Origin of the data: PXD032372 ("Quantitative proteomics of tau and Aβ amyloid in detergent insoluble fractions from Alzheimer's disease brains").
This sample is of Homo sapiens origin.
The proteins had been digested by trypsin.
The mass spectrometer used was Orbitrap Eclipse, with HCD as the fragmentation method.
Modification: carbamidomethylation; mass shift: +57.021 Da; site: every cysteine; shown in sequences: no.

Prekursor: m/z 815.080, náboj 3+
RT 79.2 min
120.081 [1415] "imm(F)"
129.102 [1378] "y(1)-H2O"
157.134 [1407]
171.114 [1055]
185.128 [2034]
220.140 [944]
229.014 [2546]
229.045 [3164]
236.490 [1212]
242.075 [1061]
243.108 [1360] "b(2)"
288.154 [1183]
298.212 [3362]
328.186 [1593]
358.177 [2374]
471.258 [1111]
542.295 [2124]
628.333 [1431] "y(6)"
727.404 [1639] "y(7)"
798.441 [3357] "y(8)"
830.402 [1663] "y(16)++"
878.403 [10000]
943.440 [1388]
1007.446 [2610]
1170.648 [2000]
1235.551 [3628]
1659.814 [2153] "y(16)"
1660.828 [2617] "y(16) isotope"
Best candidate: NQPLM[Oxidation]IAPVSTDNTFAVSHLGSK
Estimated probability: 60%
Other possibilities: something else, probability 40%